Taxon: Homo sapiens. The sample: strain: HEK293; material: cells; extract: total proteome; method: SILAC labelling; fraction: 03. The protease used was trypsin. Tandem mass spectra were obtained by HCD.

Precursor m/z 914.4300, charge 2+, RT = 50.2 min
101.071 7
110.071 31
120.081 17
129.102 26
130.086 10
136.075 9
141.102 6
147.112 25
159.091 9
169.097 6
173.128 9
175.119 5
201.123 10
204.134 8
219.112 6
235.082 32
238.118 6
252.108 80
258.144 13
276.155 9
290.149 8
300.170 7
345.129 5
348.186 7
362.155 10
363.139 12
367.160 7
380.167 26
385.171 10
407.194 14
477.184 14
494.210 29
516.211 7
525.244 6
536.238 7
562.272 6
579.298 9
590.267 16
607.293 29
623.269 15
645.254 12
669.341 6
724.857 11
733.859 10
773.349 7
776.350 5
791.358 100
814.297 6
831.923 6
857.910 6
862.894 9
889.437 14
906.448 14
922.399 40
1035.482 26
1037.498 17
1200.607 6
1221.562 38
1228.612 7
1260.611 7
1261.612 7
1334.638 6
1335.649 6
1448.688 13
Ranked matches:
1. NHQNIWLMPASEMEK (99%)
Modifications: none | Monoisotopic mass: 1826.8444 Da | Backbone bonds with an ion: 12 of 14
Peak identities:
101.071 7 Imm-Q
110.071 31 Imm-H
120.081 17 unassigned
129.102 26 y1-H2O
130.086 10 y1-NH3
136.075 9 unassigned
141.102 6 int PA-CO
147.112 25 y1
159.091 9 Imm-W
169.097 6 int PA
173.128 9 unassigned
175.119 5 unassigned
201.123 10 unassigned
204.134 8 unassigned
219.112 6 unassigned
235.082 32 b2-NH3
238.118 6 unassigned
252.108 80 b2
258.144 13 y2-H2O
276.155 9 y2
290.149 8 unassigned
300.170 7 int IW
345.129 5 unassigned
348.186 7 unassigned
362.155 10 b3-H2O
363.139 12 b3-NH3
367.160 7 unassigned
380.167 26 b3
385.171 10 int PASE
407.194 14 y3
477.184 14 b4-NH3
494.210 29 b4
516.211 7 int PASEM
525.244 6 unassigned
536.238 7 y4
562.272 6 unassigned
579.298 9 a5
590.267 16 b5-NH3
607.293 29 b5
623.269 15 y5
645.254 12 int PASEME
669.341 6 unassigned
724.857 11 unassigned
733.859 10 unassigned
773.349 7 y7-H2O
776.350 5 b6-NH3
791.358 100 y7
814.297 6 unassigned
831.923 6 unassigned
857.910 6 unassigned
862.894 9 unassigned
889.437 14 b7-NH3
906.448 14 b7
922.399 40 y8
1035.482 26 y9
1037.498 17 b8
1200.607 6 unassigned
1221.562 38 y10
1228.612 7 unassigned
1260.611 7 unassigned
1261.612 7 unassigned
1334.638 6 y11
1335.649 6 y11 M+1
1448.688 13 y12